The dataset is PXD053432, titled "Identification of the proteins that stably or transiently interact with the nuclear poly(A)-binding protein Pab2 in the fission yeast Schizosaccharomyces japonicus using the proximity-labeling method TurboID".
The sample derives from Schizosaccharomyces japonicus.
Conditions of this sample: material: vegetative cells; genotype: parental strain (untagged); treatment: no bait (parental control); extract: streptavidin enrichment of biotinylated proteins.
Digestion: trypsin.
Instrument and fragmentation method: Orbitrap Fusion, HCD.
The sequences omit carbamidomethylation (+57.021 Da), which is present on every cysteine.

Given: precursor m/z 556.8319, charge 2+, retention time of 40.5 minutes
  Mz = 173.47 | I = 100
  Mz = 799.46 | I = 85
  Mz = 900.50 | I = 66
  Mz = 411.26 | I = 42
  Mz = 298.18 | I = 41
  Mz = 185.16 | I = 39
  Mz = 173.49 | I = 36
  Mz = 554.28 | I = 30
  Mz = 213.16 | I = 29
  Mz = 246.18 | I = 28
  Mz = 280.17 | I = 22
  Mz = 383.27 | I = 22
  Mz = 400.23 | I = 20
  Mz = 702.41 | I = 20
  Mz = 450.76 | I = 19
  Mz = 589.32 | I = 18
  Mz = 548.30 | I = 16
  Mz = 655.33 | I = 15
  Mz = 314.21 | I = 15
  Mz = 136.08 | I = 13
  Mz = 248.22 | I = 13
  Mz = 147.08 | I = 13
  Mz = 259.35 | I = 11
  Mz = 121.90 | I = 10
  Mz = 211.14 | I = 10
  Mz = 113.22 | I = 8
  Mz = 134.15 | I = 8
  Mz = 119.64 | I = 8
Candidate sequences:
1. LVTPIIDDVK [0.99]
Molecular formula: C51H89N11O16 | Theoretical neutral mass: 1111.6489 Da | Error: +0.3 ppm | Backbone bonds with an ion: 5 of 9 | Protein: Histidinol dehydrogenase (his2, B6JZU7) | Protein positions: 39-48 | Species: Schizosaccharomyces japonicus | Neutral mass: 1111.649 Da | Order not shown by the fragments: L1-V2, I6-D8, V9-K10
Fragment ions:
mz,ion
799.46,y7
900.50,y8
411.26,b4
298.18,int. VTP
185.16,a2
554.28,int. PIIDD
213.16,b2
246.18,y2
280.17,int. VTP-H2O
383.27,a4
400.23,y7++
702.41,y6
450.76,y8++
589.32,y5
314.21,b3
211.14,int. PI